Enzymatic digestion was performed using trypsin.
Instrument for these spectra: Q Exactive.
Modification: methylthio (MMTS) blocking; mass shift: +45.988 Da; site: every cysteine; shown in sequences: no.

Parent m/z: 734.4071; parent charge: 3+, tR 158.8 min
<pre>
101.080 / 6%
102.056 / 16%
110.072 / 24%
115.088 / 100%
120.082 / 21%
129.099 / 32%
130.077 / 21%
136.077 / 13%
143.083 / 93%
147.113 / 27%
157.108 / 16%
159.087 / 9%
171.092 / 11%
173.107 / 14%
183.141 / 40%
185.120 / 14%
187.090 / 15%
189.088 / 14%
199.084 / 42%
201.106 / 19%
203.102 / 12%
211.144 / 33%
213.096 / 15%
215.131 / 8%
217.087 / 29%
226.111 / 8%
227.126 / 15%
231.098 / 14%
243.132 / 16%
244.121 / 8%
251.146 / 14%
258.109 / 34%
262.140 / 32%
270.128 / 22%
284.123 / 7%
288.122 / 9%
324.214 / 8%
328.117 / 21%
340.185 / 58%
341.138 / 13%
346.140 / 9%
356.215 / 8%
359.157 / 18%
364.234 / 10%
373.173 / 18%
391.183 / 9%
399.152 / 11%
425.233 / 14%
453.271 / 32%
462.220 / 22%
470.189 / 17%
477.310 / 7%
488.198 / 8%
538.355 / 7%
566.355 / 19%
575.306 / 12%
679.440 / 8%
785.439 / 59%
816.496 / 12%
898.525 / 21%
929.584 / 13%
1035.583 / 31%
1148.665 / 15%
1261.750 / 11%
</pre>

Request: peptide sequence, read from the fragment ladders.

The precursor has m/z 734.4071 and charge 3+, which gives a neutral mass of 2200.199 Da.

From a start of water plus a proton (19.018), the y ions read from the C-terminal end:
y1 147.113: +128.095 = K
y2 262.140: +115.027 = D
y3 391.183: +129.043 = E
y4 462.220: +71.037 = A
y5 575.306: +113.086 = L/I
y7 785.439: +210.133 = possibly L/I + P
y8 898.525: +113.086 = L/I
y9 1035.583: +137.058 = H
y10 1148.665: +113.082 = L/I
y11 1261.750: +113.085 = L/I
The last y ion falls 939.46 short of MH+, which corresponds to residues not identified by this step

Series: b; read from: N-terminus; start: a proton (1.007):
b2 143.083: +142.076 = a mass that would fit A + A
b3 258.109: +115.026 = D
b4 359.157: +101.048 = T
b5 488.198: +129.041 = E

Joining the ladders at b 488.198 and y 1261.750: 452.27 = residues not identified by this step

Putting the steps together: {142.076}DTE{452.27}LLHL{210.133}LAEDK. This is not a full sequence. I and L are not distinguished.

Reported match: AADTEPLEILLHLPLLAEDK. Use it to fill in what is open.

142.076 = AA (calculated 142.074)
452.27 = PLEI (calculated 452.263)
210.133 = PL (calculated 210.137)
Peptide mass: 2200.199 Da (calculated).

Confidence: 99%
Assignments: imm. E 102.056, imm. H 110.072, a2 115.088, b2 143.083, y1 147.113, y3-H2O++ 187.090, internal TE-CO 203.102, internal PL 211.144, internal TE 231.098, internal LE 243.132, b3 258.109, y2 262.140, internal EPL 340.185, b4 359.157, internal LLH 364.234, y3-H2O 373.173, y3 391.183, internal PLEI 453.271, y4 462.220, b5-H2O 470.189, b5 488.198, internal PLEIL 566.355, y5 575.306, internal PLEILL 679.440, y7 785.439, y8 898.525, y9 1035.583, y10 1148.665, y11 1261.750